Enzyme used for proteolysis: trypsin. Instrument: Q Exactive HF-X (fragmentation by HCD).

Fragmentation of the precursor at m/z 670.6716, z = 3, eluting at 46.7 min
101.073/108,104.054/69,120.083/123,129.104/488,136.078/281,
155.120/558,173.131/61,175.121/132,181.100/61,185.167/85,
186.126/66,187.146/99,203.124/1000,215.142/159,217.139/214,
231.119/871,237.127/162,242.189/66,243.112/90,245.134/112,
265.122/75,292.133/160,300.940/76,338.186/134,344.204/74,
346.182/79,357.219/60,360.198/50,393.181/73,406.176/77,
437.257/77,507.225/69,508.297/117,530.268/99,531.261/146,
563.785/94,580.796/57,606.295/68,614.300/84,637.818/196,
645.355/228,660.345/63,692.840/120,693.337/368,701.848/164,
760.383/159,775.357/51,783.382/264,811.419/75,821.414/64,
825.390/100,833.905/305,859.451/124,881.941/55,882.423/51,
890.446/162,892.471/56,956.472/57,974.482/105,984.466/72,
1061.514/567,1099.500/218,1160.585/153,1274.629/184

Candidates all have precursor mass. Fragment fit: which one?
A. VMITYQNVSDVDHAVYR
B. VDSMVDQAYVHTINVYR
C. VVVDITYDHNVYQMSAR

Answer: A
Number of matched b and y ions: 20 for A, 3 for B and 1 for C.

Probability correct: 0.99
Ion assignments: 101.07 is immonium Q | 104.05 is immonium M | 136.08 is immonium Y | 175.12 is y_1 | 187.15 is internal-IT-28 | 203.12 is a_2 | 215.14 is internal-IT | 217.14 is internal-MI-28 | 231.12 is b_2 | 237.13 is internal-TY-28 | 243.11 is internal-QN | 245.13 is internal-MI | 265.12 is internal-TY | 292.13 is internal-YQ | 338.19 is y_2 | 344.20 is b_3 | 346.18 is internal-MIT | 393.18 is internal-TYQ | 406.18 is internal-YQN | 437.26 is y_3 | 507.23 is internal-TYQN | 508.30 is y_4 | 531.26 is y_9(2+) | 580.80 is y_10(2+) | 637.82 is y_11(2+) | 645.36 is y_5 | 692.84 is y_12-18(2+) | 693.34 is y_12-17(2+) | 701.85 is y_12(2+) | 760.38 is y_6 | 783.38 is y_13(2+) | 825.39 is y_14-17(2+) | 833.91 is y_14(2+) | 859.45 is y_7 | 881.94 is y_15-17(2+) | 890.45 is y_15(2+) | 956.47 is y_8-18 | 974.48 is y_8 | 1061.51 is y_9 | 1160.59 is y_10 | 1274.63 is y_11